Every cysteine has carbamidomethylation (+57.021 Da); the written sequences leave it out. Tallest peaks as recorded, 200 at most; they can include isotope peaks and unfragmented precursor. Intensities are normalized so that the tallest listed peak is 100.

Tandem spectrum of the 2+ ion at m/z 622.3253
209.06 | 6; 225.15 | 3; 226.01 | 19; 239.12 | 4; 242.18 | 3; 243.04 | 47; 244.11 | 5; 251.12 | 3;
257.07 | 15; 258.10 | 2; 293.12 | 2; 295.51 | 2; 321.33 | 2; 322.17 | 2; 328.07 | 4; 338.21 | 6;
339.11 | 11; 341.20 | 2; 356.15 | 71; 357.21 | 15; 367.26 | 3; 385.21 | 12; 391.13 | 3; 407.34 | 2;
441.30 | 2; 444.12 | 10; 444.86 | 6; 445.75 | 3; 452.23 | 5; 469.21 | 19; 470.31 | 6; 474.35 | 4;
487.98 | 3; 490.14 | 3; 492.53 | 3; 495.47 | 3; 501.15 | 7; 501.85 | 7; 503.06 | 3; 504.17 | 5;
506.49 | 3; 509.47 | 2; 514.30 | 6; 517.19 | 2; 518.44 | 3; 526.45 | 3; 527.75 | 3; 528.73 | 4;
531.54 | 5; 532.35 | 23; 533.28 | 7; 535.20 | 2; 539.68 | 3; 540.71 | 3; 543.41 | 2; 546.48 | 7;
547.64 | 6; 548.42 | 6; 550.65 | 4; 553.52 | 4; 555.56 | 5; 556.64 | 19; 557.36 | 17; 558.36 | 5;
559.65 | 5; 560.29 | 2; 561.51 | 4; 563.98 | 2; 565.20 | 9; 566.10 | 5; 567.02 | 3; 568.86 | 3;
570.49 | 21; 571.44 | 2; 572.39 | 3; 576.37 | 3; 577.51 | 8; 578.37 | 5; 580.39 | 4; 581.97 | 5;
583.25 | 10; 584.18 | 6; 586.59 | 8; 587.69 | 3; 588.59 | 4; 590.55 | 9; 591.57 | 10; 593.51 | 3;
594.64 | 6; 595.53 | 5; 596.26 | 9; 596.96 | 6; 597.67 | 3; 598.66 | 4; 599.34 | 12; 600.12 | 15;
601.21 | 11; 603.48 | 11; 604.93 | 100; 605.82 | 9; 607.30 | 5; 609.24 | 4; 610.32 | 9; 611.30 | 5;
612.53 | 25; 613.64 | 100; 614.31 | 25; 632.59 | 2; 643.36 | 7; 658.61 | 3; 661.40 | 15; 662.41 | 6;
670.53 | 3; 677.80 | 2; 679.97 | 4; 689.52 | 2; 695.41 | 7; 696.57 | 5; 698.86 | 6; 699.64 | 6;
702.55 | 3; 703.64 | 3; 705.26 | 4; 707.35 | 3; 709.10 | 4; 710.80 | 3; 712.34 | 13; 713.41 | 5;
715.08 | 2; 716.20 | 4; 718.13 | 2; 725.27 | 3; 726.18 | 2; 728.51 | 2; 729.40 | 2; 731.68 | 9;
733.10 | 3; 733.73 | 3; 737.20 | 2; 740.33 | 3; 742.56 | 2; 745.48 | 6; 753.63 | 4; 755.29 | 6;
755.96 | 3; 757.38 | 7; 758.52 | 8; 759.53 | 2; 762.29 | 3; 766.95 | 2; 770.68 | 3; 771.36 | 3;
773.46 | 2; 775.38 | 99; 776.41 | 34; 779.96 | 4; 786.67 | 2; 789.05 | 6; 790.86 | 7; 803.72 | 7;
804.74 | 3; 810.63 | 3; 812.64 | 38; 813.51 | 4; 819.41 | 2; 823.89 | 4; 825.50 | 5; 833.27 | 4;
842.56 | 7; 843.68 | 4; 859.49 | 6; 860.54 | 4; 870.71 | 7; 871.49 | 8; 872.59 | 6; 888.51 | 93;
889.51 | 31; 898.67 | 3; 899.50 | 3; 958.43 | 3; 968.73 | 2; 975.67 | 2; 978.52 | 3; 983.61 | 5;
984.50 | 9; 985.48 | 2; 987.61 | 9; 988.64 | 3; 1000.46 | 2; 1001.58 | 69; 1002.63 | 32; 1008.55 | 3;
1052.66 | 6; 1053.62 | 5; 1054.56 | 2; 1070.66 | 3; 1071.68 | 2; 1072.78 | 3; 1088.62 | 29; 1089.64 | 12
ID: NQLINEFKTH, very high
PTMs: none
Molecular formula: C55H86N16O17
Error: +0.3 ppm
Bond coverage: 8 of 9
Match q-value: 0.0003
Protein: Small ribosomal subunit protein uS15 (rpsO, P21473)
Species: Bacillus subtilis
Precursor neutral mass: 1242.636 Da
Specificity: one end was not made by the enzyme
Residues the ladder does not order: N1-Q2
Fragment matches: 257.07: y2, 385.21: y3, 532.35: y4, 661.40: y5, 775.38: y6, 888.51: y7, 1001.58: y8, 243.04: b2, 356.15: b3, 469.21: b4, 583.25: b5, 712.34: b6, 859.49: b7, 987.61: b8, 1088.62: b9, 643.36: y5-H2O, 757.38: y6-H2O, 984.50: y8-NH3, 225.15: b2-H2O, 226.01: b2-NH3, 338.21: b3-H2O, 339.11: b3-NH3, 452.23: b4-NH3, 441.30: a4, 613.64: parent-H2O++, 357.21: b3 iso1, 470.31: b4 iso1, 533.28: y4 iso1, 662.41: y5 iso1, 713.41: b6 iso1, 776.41: y6 iso1, 860.54: b7 iso1, 889.51: y7 iso1, 985.48: y8-NH3 iso1, 988.64: b8 iso1, 1002.63: y8 iso1, 1089.64: b9 iso1

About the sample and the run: The specimen is from Bacillus subtilis subsp. subtilis str. 168. The sample: strain: 168 trp+; material: cells (intracellular proteins); extract: Arg-C digest; method: LTQ Orbitrap Elite, CID. How were the ions fragmented? By CID. Expect fragment mass errors of up to 0.5 m/z.